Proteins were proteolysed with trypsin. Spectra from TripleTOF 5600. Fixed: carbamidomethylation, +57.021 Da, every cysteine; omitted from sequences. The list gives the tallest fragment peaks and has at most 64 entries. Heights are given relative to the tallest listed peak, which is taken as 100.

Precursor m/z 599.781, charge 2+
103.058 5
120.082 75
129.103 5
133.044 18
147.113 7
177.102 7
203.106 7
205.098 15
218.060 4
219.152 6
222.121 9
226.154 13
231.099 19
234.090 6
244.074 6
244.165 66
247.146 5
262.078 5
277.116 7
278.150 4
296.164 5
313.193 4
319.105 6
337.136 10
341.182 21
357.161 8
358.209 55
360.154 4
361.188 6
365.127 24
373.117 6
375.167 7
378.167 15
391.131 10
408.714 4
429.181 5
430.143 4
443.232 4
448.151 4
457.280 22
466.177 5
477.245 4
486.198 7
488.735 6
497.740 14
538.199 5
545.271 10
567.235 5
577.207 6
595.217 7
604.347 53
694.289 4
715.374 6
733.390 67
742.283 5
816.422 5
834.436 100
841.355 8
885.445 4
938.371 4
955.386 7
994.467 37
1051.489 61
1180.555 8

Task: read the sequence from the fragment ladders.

Precursor m/z 599.781 at 2+ works out to 1197.547 Da neutral mass.

y ladder, starting at 19.018 for water plus a proton, read from the C-terminus:
y1 147.113: +128.095 = K
y2 244.165: +97.052 = P
y3 358.209: +114.044 = N
y4 457.280: +99.071 = V
y5 604.347: +147.067 = F
y6 733.390: +129.043 = E
y7 834.436: +101.046 = T
y8 994.467: +160.031 = C(+57.02)
y9 1051.489: +57.022 = G
Remainder from the last y ion to MH+: 147.07 = F

b series, N-terminal residue first, counted from a proton (1.007):
b2 205.098: +204.091 = a gap, perhaps F + G
b3 365.127: +160.029 = C(+57.02)
b4 466.177: +101.050 = T
b5 595.217: +129.040 = E
b6 742.283: +147.066 = F
b7 841.355: +99.072 = V
b8 955.386: +114.031 = N
MH+ minus water minus the last b ion: 225.16 = a gap, perhaps K + P

The peptide comes out as FGCTEFVNPK, calculated mass 1197.549 Da.

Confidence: 99%
Labelled peaks:
- 120.082: imm F
- 129.103: y1-H2O
- 133.044: imm C(cam)
- 147.113: y1
- 177.102: a2
- 205.098: b2
- 218.060: int GC
- 226.154: y2-H2O
- 231.099: int TE
- 244.165: y2
- 247.146: int FV
- 319.105: int GCT
- 337.136: a3
- 341.182: y3-NH3
- 358.209: y3
- 360.154: int TEF-H2O
- 361.188: int FVN
- 365.127: b3
- 373.117: int CTE-H2O
- 378.167: int TEF
- 391.131: int CTE
- 408.714: y7-H2O^2
- 448.151: int GCTE
- 457.280: y4
- 466.177: b4
- 488.735: y8-H2O^2
- 497.740: y8^2
- 538.199: int CTEF
- 577.207: b5-H2O
- 595.217: b5
- 604.347: y5
- 715.374: y6-H2O
- 733.390: y6
- 742.283: b6
- 816.422: y7-H2O
- 834.436: y7
- 841.355: b7
- 938.371: b8-NH3
- 955.386: b8
- 994.467: y8
- 1051.489: y9